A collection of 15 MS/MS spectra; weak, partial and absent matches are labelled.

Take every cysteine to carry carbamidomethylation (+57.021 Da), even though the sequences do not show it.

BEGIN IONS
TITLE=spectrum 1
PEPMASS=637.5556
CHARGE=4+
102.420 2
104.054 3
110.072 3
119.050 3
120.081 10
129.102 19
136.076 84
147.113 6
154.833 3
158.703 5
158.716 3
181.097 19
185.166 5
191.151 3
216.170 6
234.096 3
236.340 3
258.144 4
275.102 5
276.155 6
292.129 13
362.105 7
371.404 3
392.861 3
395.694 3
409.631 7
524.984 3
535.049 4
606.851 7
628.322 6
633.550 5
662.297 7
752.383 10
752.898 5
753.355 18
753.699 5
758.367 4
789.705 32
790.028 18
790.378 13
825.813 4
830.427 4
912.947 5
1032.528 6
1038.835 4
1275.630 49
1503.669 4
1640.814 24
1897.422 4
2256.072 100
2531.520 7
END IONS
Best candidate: YQDDNSLAHPNLFIEKADAEEK (confidence 90%)
Mods: none; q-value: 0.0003; Protein's organism: Homo sapiens; Measured neutral mass: 2546.193 Da
Assignments: 147.113 (y1); 276.155 (y2); 662.297 (y6); 790.378 (y7); 395.694 (y7++); 1032.528 (y9); 752.383 (y13++); 1640.814 (y14); 2256.072 (y20); 292.129 (b2); 129.102 (y1-H2O); 258.144 (y2-H2O); 1275.630 (y11-NH3); 275.102 (b2-NH3); 110.072 (imm H); 120.081 (imm F); 136.076 (imm Y)

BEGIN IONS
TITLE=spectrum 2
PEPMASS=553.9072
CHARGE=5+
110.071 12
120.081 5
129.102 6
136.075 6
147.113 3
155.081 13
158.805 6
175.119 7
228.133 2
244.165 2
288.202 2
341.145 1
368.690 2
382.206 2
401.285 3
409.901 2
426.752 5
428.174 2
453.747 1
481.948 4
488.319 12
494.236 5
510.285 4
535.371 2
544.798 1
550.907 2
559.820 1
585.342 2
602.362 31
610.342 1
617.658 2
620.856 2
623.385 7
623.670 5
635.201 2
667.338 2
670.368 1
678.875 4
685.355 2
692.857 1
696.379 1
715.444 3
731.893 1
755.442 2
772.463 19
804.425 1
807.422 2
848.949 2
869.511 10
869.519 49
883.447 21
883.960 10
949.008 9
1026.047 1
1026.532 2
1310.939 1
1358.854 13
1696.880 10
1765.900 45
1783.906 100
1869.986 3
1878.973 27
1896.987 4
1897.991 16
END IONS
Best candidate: HLDRVDAVLVTHPGADSLPGLNSLLR (confidence 99%)
Mods: none; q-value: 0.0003; Protein's organism: Homo sapiens; Measured neutral mass: 2764.500 Da
Assignments: 175.119 (y1); 288.202 (y2); 401.285 (y3); 488.319 (y4); 602.362 (y5); 715.444 (y6); 772.463 (y7); 869.519 (y8); 368.690 (b6++); 453.747 (b8++); 510.285 (b9++); 559.820 (b10++); 610.342 (b11++); 678.875 (b12++); 1696.880 (b16); 848.949 (b16++); 1783.906 (b17); 1896.987 (b18); 949.008 (b18++); 1026.047 (b20++); 585.342 (y5-NH3); 755.442 (y7-NH3); 426.752 (y8-NH3++); 696.379 (y14-H2O++); 670.368 (b12-NH3++); 1765.900 (b17-H2O); 883.447 (b17-H2O++); 1878.973 (b18-H2O); 155.081 (int PG); 228.133 (int LN); 341.145 (int PGAD); 382.206 (int PGLN); 428.174 (int PGADS); 110.071 (imm H)

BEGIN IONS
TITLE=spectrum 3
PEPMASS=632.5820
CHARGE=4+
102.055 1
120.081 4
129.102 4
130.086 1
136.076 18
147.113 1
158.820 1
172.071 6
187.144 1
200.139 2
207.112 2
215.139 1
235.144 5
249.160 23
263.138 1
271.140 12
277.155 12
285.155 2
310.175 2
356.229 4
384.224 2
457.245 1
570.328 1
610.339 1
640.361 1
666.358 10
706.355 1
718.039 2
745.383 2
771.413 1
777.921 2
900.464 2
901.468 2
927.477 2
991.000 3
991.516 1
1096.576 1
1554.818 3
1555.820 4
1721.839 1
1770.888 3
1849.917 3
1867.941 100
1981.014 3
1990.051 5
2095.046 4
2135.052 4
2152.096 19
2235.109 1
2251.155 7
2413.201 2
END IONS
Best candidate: IYVGNLPTDVREKDLEDLFYK (confidence 99%)
Mods: none; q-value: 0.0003; Protein's organism: Homo sapiens; Measured neutral mass: 2526.299 Da
Assignments: 147.113 (y1); 310.175 (y2); 457.245 (y3); 570.328 (y4); 927.477 (y7); 1554.818 (y12); 777.921 (y12++); 1770.888 (y14); 1867.941 (y15); 1981.014 (y16); 991.000 (y16++); 2095.046 (y17); 2152.096 (y18); 718.039 (y18+++); 2251.155 (y19); 277.155 (b2); 129.102 (y1-H2O); 130.086 (y1-NH3); 1849.917 (y15-H2O); 2135.052 (y18-NH3); 249.160 (a2); 172.071 (int GN); 235.144 (int YV-CO); 263.138 (int YV); 271.140 (int VGN); 285.155 (int GNL); 384.224 (int VGNL); 102.055 (imm E); 120.081 (imm F); 136.076 (imm Y); 1555.820 (y12 isotope)

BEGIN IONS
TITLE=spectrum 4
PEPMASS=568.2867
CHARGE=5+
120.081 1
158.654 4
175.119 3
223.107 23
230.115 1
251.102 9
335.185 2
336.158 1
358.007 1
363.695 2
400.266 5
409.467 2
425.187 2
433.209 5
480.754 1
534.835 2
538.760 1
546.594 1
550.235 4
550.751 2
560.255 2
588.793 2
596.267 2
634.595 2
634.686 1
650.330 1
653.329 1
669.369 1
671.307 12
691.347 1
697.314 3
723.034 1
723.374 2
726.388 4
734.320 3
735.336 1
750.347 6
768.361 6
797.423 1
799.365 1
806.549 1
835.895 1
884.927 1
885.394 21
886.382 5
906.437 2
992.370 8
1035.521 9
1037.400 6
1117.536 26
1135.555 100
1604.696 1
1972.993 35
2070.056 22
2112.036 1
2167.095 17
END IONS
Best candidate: QRQEEPPPGPQRPDQSAAAAGPGDPKR (confidence 90%)
Mods: none; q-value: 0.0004; Protein's organism: Homo sapiens; Measured neutral mass: 2836.397 Da
Assignments: 175.119 (y1); 400.266 (y3); 669.369 (y6); 335.185 (y6++); 726.388 (y7); 363.695 (y7++); 797.423 (y8); 1972.993 (y20); 2070.056 (y21); 1035.521 (y21++); 2167.095 (y22); 723.034 (y22+++); 671.307 (b5); 336.158 (b5++); 768.361 (b6); 433.209 (b7++); 2112.036 (b20); 750.347 (b6-H2O); 230.115 (int SAA); 723.374 (y22+++ isotope)

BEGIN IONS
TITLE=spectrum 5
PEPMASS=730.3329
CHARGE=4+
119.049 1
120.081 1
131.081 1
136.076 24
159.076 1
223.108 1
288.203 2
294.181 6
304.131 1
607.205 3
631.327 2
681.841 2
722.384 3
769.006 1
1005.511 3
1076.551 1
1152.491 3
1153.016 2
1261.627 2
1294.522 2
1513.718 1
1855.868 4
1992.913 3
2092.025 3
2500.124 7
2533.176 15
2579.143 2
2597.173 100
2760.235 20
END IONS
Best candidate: ASYPCM(ox)SLHGGIDQYDRDSIINDFK (confidence 90%)
Mods: oxidation on M6; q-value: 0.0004; Protein's organism: Homo sapiens; Measured neutral mass: 2917.302 Da
Assignments: 294.181 (y2); 1513.718 (y12); 1855.868 (y16); 2500.124 (y21); 2597.173 (y22); 2760.235 (y23); 159.076 (b2); 2533.176 (y22-CH4SO); 2579.143 (y22-H2O); 304.131 (b3-H2O); 131.081 (a2); 120.081 (imm F); 136.076 (imm Y)

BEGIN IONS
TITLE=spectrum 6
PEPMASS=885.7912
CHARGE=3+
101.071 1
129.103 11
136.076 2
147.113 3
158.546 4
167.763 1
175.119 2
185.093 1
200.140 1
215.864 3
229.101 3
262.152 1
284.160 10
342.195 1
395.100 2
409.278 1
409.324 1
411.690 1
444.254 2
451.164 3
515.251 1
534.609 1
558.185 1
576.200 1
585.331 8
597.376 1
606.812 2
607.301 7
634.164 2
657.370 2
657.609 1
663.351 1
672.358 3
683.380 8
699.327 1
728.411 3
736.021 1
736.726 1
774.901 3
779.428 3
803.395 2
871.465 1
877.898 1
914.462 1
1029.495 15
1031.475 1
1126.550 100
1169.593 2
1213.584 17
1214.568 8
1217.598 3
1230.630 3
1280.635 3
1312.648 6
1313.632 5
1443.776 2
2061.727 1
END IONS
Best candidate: AKINVAMICQTLVSPPEGNQEISR (confidence 90%)
Mods: only the fixed ones; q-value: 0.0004; Protein's organism: Homo sapiens; Measured neutral mass: 2654.352 Da
Assignments: 175.119 (y1); 262.152 (y2); 803.395 (y7); 1029.495 (y9); 515.251 (y9++); 1126.550 (y10); 1213.584 (y11); 607.301 (y11++); 1312.648 (y12); 200.140 (b2); 597.376 (b6); 728.411 (b7); 1230.630 (b11); 672.358 (b12++); 606.812 (b11-H2O++); 663.351 (b12-H2O++); 185.093 (int SP); 284.160 (int VSP); 101.071 (imm Q)

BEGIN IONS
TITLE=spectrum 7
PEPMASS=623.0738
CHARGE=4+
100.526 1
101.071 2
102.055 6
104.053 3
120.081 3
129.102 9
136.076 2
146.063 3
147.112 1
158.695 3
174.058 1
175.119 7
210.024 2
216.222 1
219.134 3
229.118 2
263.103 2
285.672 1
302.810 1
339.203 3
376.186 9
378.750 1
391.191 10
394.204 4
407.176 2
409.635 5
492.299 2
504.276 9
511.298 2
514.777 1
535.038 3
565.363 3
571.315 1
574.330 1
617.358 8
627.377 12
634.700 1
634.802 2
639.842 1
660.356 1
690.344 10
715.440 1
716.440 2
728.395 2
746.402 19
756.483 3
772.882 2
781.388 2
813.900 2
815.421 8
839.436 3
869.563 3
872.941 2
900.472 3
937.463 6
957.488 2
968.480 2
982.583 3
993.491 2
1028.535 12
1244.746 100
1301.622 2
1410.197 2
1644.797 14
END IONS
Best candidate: VSRLETELDEEKNTVELLTDR (confidence 90%)
Mods: none; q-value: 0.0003; Protein's organism: Homo sapiens; Measured neutral mass: 2488.266 Da
Assignments: 175.119 (y1); 391.191 (y3); 504.276 (y4); 617.358 (y5); 746.402 (y6); 781.388 (y13++); 815.421 (b7); 1301.622 (b11); 1644.797 (b14); 993.491 (b17++); 728.395 (y6-H2O); 772.882 (y13-NH3++); 813.900 (b14-H2O++); 102.055 (imm E)

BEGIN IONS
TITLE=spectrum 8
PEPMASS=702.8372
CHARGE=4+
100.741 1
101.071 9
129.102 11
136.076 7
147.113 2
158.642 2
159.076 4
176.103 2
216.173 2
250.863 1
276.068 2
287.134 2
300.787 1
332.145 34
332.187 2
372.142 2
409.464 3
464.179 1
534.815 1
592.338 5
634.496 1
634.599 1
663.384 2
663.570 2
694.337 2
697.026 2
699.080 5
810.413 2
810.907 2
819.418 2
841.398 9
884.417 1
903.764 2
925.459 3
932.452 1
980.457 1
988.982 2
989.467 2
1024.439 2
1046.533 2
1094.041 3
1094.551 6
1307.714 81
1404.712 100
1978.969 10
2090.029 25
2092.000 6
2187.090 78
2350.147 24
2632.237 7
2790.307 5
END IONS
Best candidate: TGQGDYPLNNELDKEQEDVASTTRK (confidence 90%)
Mods: none; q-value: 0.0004; Protein's organism: Homo sapiens; Measured neutral mass: 2807.320 Da
Assignments: 147.113 (y1); 592.338 (y5); 663.384 (y6); 332.187 (y6++); 810.413 (y14++); 988.982 (y17++); 2090.029 (y18); 2187.090 (y19); 1094.041 (y19++); 2350.147 (y20); 841.398 (y22+++); 159.076 (b2); 287.134 (b3); 129.102 (y1-H2O); 980.457 (y17-NH3++); 2632.237 (y23-H2O); 464.179 (int QGDY); 101.071 (imm Q); 136.076 (imm Y); 1094.551 (y19++ isotope)

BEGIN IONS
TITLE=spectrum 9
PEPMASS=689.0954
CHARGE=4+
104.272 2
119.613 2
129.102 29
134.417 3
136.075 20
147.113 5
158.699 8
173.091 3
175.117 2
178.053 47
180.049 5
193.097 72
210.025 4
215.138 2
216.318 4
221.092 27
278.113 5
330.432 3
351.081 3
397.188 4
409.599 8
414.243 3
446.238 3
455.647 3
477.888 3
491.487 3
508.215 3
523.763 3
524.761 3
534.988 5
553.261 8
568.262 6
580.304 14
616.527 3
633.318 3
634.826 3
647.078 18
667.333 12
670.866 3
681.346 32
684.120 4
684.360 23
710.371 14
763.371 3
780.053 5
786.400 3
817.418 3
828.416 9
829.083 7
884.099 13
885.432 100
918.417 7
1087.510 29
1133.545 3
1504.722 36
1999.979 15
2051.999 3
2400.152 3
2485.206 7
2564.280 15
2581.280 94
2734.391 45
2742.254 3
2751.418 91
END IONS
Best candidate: NGPEEVKPLGEVETDLKATGNESSPR (confidence 90%)
Mods: none; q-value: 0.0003; Protein's organism: Homo sapiens; Measured neutral mass: 2752.352 Da
Assignments: 175.117 (y1); 446.238 (y4); 918.417 (y9); 523.763 (y10++); 580.304 (y11++); 1504.722 (y14); 1999.979 (y19); 667.333 (y19+++); 2485.206 (y23); 829.083 (y23+++); 2564.280 (y24-H2O); 1133.545 (b11-NH3)

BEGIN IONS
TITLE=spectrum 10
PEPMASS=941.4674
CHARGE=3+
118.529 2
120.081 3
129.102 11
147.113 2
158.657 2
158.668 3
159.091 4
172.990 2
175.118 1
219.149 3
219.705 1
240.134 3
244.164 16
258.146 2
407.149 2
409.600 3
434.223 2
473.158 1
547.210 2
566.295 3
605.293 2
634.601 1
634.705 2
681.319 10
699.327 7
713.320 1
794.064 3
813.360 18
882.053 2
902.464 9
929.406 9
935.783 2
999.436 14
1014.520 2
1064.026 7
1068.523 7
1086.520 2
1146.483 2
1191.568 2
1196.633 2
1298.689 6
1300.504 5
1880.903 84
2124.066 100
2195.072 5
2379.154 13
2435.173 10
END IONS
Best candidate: GSLEGPSAPPQAALLPGNHVPNGCAADPK (confidence 90%)
Mods: only the fixed ones; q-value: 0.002; Protein's organism: Homo sapiens; Measured neutral mass: 2821.380 Da
Assignments: 147.113 (y1); 244.164 (y2); 929.406 (y9); 2124.066 (y21); 2195.072 (y22); 2379.154 (y24); 258.146 (b3); 699.327 (b8); 129.102 (y1-H2O); 240.134 (b3-H2O); 681.319 (b8-H2O); 935.783 (prec-NH3+++)

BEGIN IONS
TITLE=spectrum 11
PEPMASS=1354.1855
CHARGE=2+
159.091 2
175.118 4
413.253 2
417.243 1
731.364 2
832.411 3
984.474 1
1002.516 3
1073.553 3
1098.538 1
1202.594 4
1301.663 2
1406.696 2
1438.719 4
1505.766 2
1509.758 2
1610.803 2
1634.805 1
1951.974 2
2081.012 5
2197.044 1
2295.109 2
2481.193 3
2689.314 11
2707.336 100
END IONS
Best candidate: ILWVDENNLTAHVEAGITGQELER (confidence 99%)
Mods: none; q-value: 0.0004; Protein's organism: Homo sapiens; Measured neutral mass: 2706.356 Da
Assignments: 175.118 (y1); 417.243 (y3); 731.364 (y6); 832.411 (y7); 1002.516 (y9); 1073.553 (y10); 1202.594 (y11); 1301.663 (y12); 1438.719 (y13); 1509.758 (y14); 1610.803 (y15); 1951.974 (y18); 2081.012 (y19); 2295.109 (y21); 2481.193 (y22); 413.253 (b3); 984.474 (b8); 1406.696 (b12); 1505.766 (b13); 1634.805 (b14); 159.091 (imm W)

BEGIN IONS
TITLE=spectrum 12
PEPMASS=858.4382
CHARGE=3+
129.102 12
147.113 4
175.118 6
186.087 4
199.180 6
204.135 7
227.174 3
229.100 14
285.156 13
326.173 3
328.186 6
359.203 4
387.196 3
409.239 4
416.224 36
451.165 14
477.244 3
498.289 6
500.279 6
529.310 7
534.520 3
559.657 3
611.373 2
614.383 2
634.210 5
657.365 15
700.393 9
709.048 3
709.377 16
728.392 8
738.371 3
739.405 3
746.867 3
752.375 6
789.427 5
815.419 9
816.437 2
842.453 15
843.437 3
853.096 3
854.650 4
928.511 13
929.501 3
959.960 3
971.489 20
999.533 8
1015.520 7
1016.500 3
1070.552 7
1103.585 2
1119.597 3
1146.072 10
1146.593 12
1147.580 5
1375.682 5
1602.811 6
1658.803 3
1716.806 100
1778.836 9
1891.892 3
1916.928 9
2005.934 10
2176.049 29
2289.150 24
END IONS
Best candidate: NAVIGLNLYCGGAGLGAGSGGATRPGGR (confidence 90%)
Mods: only the fixed ones; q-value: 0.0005; Protein's organism: Homo sapiens; Measured neutral mass: 2572.293 Da
Assignments: 175.118 (y1); 1778.836 (y20); 1891.892 (y21); 2005.934 (y22); 2176.049 (y24); 2289.150 (y25); 186.087 (b2); 285.156 (b3); 1658.803 (b18)

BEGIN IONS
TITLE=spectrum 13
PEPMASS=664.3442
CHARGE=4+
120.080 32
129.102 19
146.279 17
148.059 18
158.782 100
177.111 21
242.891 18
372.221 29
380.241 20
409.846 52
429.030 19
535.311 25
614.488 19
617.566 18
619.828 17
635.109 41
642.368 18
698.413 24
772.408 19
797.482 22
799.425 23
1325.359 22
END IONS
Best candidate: KKLNTYIGFSEILDMEPYVEHK (confidence 60%)
Measured neutral mass: 2653.348 Da
Assignments: 772.408 (y6); 129.102 (b2++); 120.080 (imm F)

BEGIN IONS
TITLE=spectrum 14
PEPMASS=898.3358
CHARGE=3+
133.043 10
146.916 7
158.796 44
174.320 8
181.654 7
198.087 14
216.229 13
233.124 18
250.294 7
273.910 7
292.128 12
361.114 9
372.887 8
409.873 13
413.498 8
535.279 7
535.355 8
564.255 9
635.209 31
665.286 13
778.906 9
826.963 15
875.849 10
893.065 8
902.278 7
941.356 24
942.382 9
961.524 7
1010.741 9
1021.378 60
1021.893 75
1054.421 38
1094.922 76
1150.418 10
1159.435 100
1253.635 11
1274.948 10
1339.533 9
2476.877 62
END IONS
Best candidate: GSACEFCMCDHGQVTCQTGECAK (confidence 90%)
Mods: only the fixed ones; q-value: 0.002; Protein's organism: Homo sapiens; Measured neutral mass: 2691.986 Da
Assignments: 564.255 (y5); 665.286 (y6); 1054.421 (y9); 875.849 (y15++); 941.356 (y16++); 1021.378 (y17++); 1094.922 (y18++); 1159.435 (y19++); 1274.948 (y21++); 1150.418 (y19-H2O++); 198.087 (b3-H2O); 361.114 (int ACE); 133.043 (imm C(cam))

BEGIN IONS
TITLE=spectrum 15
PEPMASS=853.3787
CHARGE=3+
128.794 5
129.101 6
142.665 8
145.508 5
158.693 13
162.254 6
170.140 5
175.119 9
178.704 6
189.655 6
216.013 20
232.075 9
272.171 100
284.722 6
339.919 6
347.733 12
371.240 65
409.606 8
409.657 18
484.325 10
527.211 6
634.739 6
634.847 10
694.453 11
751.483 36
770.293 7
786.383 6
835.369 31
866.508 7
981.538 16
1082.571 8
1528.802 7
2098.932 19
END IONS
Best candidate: STPNAEDNEMEEETDDGPLLVPR (confidence 90%)
Mods: none; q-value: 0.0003; Protein's organism: Homo sapiens; Measured neutral mass: 2557.114 Da
Assignments: 175.119 (y1); 272.171 (y2); 371.240 (y3); 484.325 (y4); 694.453 (y6); 347.733 (y6++); 751.483 (y7); 866.508 (y8); 981.538 (y9); 1082.571 (y10); 527.211 (int PNAED)

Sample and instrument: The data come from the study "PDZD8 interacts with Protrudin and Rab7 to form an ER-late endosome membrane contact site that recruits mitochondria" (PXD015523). organism=Homo sapiens. The study identifies interaction partners of the ER protein PDZD8 and of Protrudin (ZFYVE27) to characterise an ER–late endosome membrane contact site. Endogenous proteins were immunoprecipitated from crosslinked HCT116 cells with anti-PDZD8 or anti-Protrudin antibodies, or without antibody as control, in three biological replicates each, and analysed by label-free mass spectrometry. DSP-crosslinked HCT116 lysates; antibody pull-down on protein G magnetic beads, on-column trypsin digestion, C18 StageTips; 50 cm PepMap column, 140 min gradient, Q Exactive Plus, data-dependent top-10 HCD; MaxQuant/Andromeda peak lists. Protease: trypsin. Run on Q Exactive Plus. These are deconvoluted peaks, so an ion of higher charge, the precursor included, can appear at its 1+ m/z.